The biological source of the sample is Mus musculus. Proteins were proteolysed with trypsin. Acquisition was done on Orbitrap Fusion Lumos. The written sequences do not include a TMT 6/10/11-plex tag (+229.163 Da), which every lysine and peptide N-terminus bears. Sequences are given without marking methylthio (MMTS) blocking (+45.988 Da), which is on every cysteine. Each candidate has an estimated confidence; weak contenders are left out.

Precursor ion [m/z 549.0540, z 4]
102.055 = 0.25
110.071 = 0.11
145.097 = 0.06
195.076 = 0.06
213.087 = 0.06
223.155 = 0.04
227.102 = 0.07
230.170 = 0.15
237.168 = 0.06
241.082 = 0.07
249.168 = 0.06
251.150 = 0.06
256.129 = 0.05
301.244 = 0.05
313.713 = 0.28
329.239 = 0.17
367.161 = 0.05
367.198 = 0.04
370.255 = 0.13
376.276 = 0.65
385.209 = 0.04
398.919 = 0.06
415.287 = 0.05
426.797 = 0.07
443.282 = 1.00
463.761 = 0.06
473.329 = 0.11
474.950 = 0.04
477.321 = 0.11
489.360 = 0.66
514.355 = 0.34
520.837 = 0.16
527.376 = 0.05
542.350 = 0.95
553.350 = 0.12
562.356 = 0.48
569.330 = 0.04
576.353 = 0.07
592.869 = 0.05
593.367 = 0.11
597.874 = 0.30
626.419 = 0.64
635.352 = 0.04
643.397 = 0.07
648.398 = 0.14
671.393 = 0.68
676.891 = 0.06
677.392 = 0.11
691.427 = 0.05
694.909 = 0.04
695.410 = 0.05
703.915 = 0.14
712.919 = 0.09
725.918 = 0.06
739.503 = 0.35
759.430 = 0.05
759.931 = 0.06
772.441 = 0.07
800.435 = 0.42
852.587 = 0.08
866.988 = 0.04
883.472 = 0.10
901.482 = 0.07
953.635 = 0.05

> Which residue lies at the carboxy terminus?
K, that is, lysine.

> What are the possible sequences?
VNVEETAT[Phospho]STILHIK
Posterior probability: 0.90
Other candidates: VNVEETATS[Phospho]TILHIK, probability 0.10
Too few site-determining ions to place the modification firmly.

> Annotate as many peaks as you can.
{"102.055": "immonium E", "110.071": "immonium H", "223.155": "LH-CO internal", "230.170": "intact tag", "251.150": "LH internal", "301.244": "a1+", "313.713": "y3++", "329.239": "b1+", "370.255": "y4++", "376.276": "y1+", "415.287": "a2+", "426.797": "y5++", "443.282": "b2+", "477.321": "y6++", "489.360": "y2+", "514.355": "a3+", "520.837": "y7++", "542.350": "b3+", "562.356": "y8-H3PO4++", "597.874": "y9-H3PO4++", "626.419": "y3+", "643.397": "a4+", "648.398": "y10-H3PO4++", "671.393": "b4+", "712.919": "y11-H3PO4++", "739.503": "y4+", "772.441": "a5+", "800.435": "b5+", "852.587": "y5+", "883.472": "b6-H2O+", "901.482": "b6+", "953.635": "y6+"}